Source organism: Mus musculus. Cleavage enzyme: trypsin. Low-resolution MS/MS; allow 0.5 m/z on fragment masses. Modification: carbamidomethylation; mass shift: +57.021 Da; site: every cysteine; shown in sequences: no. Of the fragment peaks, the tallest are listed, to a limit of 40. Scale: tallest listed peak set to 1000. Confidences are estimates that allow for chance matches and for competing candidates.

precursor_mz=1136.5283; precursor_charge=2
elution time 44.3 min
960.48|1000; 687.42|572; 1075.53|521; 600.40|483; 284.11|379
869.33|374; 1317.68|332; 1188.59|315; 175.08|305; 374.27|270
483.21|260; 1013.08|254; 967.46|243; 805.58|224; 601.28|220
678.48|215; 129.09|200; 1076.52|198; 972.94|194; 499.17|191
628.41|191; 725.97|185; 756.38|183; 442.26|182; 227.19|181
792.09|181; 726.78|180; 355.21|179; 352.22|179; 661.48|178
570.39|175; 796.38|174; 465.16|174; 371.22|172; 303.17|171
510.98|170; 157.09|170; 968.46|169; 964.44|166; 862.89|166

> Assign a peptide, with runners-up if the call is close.
[Acetyl]-TSPEGAQNKEIDCLSPEAQR (almost certain, 99%)

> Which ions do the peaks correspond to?
157.09 is y1-H2O | 175.08 is y1 | 303.17 is y2 | 374.27 is y3 | 600.40 is y5 | 601.28 is y5 iso1 | 687.42 is y6 | 960.48 is y8 | 972.94 is y17²⁺ | 1075.53 is y9 | 1076.52 is y9 iso1 | 1188.59 is y10 | 1317.68 is y11

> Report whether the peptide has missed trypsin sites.
Number missed: 1, directly after K9.

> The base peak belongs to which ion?
The ion observed at m/z 960.48 is y8. It represents the last 8 residues (CLSPEAQR), charge 1+.

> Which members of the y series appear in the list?
y1, y2, y3, y5, y6, y8, y9, y10, y11 and y17.

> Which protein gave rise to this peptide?
Leucine-rich repeat flightless-interacting protein 1 (Lrrfip1, Q3UZ39), residues 2 to 21.